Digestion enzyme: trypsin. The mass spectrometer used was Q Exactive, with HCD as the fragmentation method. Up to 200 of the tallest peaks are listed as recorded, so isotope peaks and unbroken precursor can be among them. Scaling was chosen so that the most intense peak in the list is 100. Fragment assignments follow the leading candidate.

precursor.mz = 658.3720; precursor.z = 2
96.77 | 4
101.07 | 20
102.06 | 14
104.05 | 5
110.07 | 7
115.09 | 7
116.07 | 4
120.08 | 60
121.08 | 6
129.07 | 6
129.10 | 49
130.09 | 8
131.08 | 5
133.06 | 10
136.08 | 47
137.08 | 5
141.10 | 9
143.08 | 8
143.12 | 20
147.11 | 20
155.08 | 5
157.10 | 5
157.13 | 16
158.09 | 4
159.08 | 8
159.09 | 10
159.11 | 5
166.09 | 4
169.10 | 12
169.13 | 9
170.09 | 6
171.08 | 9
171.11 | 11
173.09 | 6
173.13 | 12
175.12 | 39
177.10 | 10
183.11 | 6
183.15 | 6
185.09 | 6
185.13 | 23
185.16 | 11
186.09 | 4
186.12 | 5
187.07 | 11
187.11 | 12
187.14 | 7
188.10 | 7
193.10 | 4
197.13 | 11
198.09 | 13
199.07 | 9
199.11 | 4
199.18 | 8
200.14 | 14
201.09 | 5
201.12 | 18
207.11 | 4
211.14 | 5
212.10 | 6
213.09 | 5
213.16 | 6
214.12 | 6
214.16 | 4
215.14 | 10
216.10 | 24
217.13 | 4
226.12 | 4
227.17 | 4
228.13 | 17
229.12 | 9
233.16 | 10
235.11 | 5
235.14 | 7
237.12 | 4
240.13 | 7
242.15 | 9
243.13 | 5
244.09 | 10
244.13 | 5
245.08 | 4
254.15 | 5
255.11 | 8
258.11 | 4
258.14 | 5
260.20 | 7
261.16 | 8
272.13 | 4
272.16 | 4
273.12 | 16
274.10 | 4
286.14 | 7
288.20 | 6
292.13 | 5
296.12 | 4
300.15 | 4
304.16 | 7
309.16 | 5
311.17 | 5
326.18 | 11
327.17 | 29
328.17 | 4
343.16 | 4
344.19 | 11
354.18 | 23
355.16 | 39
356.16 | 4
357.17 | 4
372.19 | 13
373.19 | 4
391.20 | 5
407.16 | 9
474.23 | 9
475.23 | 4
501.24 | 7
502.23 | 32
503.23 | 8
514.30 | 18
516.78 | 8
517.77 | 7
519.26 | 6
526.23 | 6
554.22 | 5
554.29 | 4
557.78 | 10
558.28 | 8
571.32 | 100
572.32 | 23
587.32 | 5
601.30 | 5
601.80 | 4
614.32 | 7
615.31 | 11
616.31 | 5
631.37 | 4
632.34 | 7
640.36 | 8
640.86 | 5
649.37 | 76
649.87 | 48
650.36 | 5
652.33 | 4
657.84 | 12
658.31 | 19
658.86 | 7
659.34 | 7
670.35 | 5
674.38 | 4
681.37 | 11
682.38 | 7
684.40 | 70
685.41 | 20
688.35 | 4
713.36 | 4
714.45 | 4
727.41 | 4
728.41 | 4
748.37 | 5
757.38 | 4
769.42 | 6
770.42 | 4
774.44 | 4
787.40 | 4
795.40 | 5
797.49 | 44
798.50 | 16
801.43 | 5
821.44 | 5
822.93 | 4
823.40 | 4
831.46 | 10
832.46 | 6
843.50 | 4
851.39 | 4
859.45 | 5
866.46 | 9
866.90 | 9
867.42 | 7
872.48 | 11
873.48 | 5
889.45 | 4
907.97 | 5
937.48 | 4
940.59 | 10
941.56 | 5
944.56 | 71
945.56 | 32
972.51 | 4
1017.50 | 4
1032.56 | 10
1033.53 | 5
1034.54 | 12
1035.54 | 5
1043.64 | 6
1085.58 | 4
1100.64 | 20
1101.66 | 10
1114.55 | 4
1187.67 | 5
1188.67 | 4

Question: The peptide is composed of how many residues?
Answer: The peptide has 12 residues.

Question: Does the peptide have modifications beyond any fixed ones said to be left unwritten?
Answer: None.

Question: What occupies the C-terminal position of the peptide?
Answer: Arginine (R).

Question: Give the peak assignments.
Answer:
y1	175.12
y2	304.16
y4	514.30
y5	571.32
y6	684.40
y7	797.49
y8	944.56
y10	1100.64
b2	216.10
b3	273.12
b4	372.19
b5	519.26
b6	632.34
y1-NH3	158.09
y5-NH3	554.29
b2-H2O	198.09
b2-NH3	199.07
b3-H2O	255.11
b4-H2O	354.18
b4-NH3	355.16
b5-H2O	501.24
b5-NH3	502.23
b6-NH3	615.31
b7-H2O	727.41
a1	101.07
a2	188.10
a4	344.19
precursor-H2O++	649.37
int GV-CO	129.10
int IG-CO	143.12
int GP	155.08
int GV	157.10
int IG	171.11
int PL-CO	183.15
int LI-CO	199.18
int PL	211.14
int LE-CO	215.14
int SGV-H2O	226.12
int LI	227.17
int FL-CO	233.16
int LE	243.13
int SGV	244.13
int FL	261.16
int SGVF	391.20
immonium E	102.06
immonium F	120.08
immonium F M+1	121.08
b4-NH3 M+1	356.16
b5-NH3 M+1	503.23
y5 M+1	572.32
precursor-H2O++ M+1	649.87
y6 M+1	685.41
y7 M+1	798.50
y8 M+1	945.56

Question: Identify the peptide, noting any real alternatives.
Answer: QSGVFLIGPLER (very high, 99%)

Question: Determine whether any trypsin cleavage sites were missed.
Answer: It has none.